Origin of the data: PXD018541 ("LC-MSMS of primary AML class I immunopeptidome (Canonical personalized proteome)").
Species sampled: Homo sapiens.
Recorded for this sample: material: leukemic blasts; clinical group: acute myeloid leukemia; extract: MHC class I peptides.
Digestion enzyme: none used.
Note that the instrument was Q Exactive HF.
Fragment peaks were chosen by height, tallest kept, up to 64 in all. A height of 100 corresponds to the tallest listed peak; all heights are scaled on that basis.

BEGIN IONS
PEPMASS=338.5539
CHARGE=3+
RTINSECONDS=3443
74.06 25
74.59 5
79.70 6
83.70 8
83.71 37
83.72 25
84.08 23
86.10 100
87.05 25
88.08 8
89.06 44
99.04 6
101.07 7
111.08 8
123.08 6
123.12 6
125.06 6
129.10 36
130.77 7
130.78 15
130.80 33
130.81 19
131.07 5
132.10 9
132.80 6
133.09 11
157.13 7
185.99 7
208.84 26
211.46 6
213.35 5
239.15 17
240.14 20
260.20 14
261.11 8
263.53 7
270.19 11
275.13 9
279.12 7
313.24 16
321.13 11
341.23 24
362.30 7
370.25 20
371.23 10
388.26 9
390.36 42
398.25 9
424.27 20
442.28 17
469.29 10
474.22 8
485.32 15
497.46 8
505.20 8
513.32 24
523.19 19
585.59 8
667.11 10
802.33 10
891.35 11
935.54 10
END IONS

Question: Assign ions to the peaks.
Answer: 132.10 y1; 260.20 y2; 388.26 y3; 270.19 b2; 341.23 b3; 442.28 b4; 513.32 b5; 370.25 y3-18; 371.23 y3-17; 424.27 b4-18; 313.24 a3; 485.32 a5; 74.06 imm. T; 84.08 imm. K-17; 86.10 imm. L/I; 101.07 imm. Q

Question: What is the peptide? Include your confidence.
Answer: RLATALQKL (almost certain)

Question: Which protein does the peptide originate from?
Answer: Tropomyosin beta chain (TPM2, P07951), residues 105 to 113; the same sequence is also encoded elsewhere (other genes: 3).

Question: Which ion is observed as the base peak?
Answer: m/z 86.10 is assigned as imm. L/I, that is, the immonium ion of leucine or isoleucine.